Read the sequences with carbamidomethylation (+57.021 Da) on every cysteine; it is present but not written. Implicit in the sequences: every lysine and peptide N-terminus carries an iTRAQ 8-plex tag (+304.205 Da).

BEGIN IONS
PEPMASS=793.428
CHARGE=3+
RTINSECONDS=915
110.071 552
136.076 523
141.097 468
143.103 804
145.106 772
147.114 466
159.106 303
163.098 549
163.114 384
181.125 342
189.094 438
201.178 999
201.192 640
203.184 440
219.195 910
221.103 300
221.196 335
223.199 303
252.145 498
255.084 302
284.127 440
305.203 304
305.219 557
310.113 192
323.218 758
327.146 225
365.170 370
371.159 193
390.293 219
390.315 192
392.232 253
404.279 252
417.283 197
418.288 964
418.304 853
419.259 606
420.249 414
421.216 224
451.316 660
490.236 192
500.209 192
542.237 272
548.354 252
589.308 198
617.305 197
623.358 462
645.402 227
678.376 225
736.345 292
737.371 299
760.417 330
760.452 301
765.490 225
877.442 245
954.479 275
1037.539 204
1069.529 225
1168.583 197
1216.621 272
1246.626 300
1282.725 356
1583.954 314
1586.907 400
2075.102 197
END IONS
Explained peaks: 110.071 -> immonium H | 136.076 -> immonium Y | 418.304 -> b1 | 451.316 -> y1 | 623.358 -> y3 | 760.417 -> y4
Rank 1: IPADSFVVYQGHHGDK [strong]
Cleavages seen: 4 of 15
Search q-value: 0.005
Precursor neutral mass: 2377.262 Da
Residues the ladder does not order: P2-H12, G14-D15

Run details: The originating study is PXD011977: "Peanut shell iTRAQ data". Sampled organism(s): Arachis hypogaea. The sample: run type: fraction series; material: shell; extract: high-pH reversed-phase peptide fraction; itraq channels: mixed treatment conditions. The protein sample was treated with trypsin for digestion. Spectrometer: TripleTOF 5600.